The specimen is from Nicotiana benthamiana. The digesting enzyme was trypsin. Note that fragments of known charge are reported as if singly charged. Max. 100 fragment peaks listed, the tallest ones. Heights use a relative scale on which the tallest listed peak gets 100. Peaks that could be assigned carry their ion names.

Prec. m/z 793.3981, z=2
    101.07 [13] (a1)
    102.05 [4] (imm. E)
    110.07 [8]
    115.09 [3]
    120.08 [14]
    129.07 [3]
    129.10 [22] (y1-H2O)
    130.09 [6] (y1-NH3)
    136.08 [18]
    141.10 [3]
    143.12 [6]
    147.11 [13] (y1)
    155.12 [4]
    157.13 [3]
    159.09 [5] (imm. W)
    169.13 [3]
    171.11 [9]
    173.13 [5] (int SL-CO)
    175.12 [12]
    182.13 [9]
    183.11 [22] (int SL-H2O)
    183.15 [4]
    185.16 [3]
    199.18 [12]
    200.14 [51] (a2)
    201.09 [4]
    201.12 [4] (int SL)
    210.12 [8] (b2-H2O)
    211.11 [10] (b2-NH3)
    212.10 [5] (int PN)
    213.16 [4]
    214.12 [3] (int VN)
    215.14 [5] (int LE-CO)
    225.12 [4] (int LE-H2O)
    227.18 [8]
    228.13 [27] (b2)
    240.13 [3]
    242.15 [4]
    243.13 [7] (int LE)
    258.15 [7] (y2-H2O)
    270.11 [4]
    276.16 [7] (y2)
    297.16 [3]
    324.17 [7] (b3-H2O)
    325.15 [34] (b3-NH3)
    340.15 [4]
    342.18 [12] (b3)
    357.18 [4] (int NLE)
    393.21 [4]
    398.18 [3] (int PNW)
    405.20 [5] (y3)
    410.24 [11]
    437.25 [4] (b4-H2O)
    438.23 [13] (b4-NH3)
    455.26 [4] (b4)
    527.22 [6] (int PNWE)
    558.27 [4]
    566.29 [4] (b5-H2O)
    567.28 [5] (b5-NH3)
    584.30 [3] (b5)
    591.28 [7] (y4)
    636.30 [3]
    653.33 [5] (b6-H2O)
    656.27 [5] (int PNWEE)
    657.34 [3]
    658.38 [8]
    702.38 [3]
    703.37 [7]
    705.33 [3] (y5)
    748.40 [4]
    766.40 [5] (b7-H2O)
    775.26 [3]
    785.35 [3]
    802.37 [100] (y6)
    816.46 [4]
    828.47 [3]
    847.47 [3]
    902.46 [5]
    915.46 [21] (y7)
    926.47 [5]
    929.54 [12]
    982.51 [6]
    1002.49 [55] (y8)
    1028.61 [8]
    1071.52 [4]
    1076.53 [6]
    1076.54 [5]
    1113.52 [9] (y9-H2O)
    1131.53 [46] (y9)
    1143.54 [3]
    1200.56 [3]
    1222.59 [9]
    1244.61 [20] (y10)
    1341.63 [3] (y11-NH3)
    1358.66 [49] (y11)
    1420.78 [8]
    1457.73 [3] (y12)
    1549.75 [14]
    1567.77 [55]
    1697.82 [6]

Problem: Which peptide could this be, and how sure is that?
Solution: QVNLESLPNWEEK (confidence 99%)

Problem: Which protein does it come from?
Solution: Uncharacterized protein LOC107821097 isoform X2 (LOC107821097, A0AC58TM37, Nicotiana tabacum), residues 190 to 202.

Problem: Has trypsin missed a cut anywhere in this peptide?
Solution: Missed cleavages: none.

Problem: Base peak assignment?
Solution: The signal at m/z 802.37 corresponds to y6, namely the last 6 residues (PNWEEK), charge 1+.

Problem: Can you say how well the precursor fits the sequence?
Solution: Referenced to the computed m/z of 793.3965, the error is +2.1 ppm.